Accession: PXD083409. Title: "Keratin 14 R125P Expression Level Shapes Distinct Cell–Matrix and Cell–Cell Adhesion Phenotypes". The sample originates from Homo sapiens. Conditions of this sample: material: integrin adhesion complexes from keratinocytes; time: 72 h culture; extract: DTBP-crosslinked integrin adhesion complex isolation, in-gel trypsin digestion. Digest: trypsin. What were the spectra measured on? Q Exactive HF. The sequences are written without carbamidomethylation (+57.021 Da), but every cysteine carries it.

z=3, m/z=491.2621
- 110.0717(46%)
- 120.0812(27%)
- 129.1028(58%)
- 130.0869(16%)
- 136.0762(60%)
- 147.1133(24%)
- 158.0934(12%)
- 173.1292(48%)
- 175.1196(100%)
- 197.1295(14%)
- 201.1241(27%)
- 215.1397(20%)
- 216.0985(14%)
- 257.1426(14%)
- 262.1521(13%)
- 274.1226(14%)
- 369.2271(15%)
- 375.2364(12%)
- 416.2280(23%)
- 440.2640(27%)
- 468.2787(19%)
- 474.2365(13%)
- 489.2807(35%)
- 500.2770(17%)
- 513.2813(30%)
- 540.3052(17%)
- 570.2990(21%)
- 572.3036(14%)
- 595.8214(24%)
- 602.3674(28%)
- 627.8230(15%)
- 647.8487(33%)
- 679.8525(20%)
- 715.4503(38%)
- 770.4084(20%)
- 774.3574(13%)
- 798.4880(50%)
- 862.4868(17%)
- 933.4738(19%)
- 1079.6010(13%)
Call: LSQSGHM[Oxidation]LLNLSR
How sure: 0.99
Theoretical neutral mass: 1470.7613 Da
Error: +2.2 ppm
Cleavages seen: 11 of 12
Observed mass: 1470.764 Da
Stretches of unproven order: S4-G5
Peak identities: 175.1196 = y1 | 798.4880 = y7-64 | 173.1292 = a2 | 110.0717 = immonium H | 715.4503 = y6 | 489.2807 = y4 | 647.8487 = y12-64^2 | 602.3674 = y5 | 201.1241 = b2 | 679.8525 = y12^2 | 468.2787 = y8-64^2 | 862.4868 = y7 | 500.2770 = y8^2 | 540.3052 = y10-64^2 | 627.8230 = y11-17^2 | 572.3036 = y10^2 | 216.0985 = internal-SQ | 262.1521 = y2 | 1079.6010 = y10-64 | 158.0934 = y1-17 | 375.2364 = y3